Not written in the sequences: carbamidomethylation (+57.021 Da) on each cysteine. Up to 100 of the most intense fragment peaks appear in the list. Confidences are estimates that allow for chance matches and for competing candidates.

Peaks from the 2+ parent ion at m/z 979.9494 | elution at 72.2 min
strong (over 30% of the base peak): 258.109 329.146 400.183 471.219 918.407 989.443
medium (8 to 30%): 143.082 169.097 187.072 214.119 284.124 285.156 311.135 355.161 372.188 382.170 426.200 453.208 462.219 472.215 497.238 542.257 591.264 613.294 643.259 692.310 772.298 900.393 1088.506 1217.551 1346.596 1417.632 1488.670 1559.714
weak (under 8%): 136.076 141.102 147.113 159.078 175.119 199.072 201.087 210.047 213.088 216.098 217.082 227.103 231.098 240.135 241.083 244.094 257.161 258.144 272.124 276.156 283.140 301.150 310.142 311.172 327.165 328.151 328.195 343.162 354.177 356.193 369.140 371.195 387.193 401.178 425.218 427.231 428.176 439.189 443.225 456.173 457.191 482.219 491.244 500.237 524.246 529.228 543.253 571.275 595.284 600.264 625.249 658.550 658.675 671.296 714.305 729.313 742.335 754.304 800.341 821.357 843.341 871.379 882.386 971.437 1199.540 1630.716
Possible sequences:
- AADAAAAAEEVAPETEGEEK - 99%
Modifications: none | Calculated monoisotopic mass: 1957.8753 Da | Precursor mass error: +4.6 ppm | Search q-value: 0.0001 | Species: Caenorhabditis elegans | Observed mass: 1957.884 Da
Identified fragments:
147.113,y1
276.156,y2
462.219,y4
591.264,y5
692.310,y6
821.357,y7
918.407,y8
989.443,y9
1088.506,y10
1217.551,y11
1346.596,y12
1417.632,y13
1488.670,y14
1559.714,y15
143.082,b2
258.109,b3
329.146,b4
400.183,b5
471.219,b6
542.257,b7
613.294,b8
742.335,b9
871.379,b10
258.144,y2-H2O
900.393,y8-H2O
1199.540,y11-H2O
311.135,b4-H2O
382.170,b5-H2O
453.208,b6-H2O
524.246,b7-H2O
595.284,b8-H2O
301.150,a4
372.188,a5
443.225,a6
971.437,precursor-NH3++
141.102,int. AP-CO
159.078,int. AD-CO
169.097,int. AP
187.072,int. AD
201.087,int. AE
213.088,int. ET-H2O
214.119,int. AAA
227.103,int. PE
231.098,int. ET
272.124,int. AAE
285.156,int. AAAA
310.142,int. PET-H2O
328.151,int. PET
343.162,int. AAAE
457.191,int. PETE
643.259,int. PETEGE

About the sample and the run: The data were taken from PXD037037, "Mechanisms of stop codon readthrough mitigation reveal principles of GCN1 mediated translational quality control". Organisms in this study: Caenorhabditis elegans and Homo sapiens. Enzymatic digestion was performed using trypsin. Instrument: Q Exactive HF (fragmentation by HCD).